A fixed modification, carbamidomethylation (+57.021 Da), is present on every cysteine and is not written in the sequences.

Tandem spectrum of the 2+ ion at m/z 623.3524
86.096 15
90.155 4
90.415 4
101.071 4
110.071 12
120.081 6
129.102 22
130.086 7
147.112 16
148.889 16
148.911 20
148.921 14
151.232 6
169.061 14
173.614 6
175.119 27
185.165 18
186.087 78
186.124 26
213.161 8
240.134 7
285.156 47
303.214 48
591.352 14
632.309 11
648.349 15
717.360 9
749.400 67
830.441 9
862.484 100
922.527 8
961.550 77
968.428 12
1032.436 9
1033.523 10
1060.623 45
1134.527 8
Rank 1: GQVVLTMVDKR
Match probability: 99%
Molecular formula: C53H96N16O16S | Mass error: -0.7 ppm | Bonds covered: 7 of 10 | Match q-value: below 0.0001 | Protein: Bacterial alpha-2-macroglobulin MG10 domain-containing protein (TGME49_288000, S8EWM8) | Order taken from the database: G1-Q2, M7-D9
Annotation: 175.12 [y1], 303.21 [y2], 648.35 [y5], 749.40 [y6], 862.48 [y7], 961.55 [y8], 1060.62 [y9], 186.09 [b2], 285.16 [b3], 169.06 [b2-NH3], 185.17 [VL-CO internal], 213.16 [VL internal], 86.10 [Imm-L/I], 101.07 [Imm-Q]

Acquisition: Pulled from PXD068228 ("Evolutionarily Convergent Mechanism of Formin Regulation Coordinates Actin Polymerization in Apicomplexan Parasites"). In terms of species, the sample is from Toxoplasma gondii ME49. Conditions of this sample: strain: ME49; extract: in-gel tryptic digest. The enzyme used for digestion was trypsin. Instrument | Orbitrap Eclipse.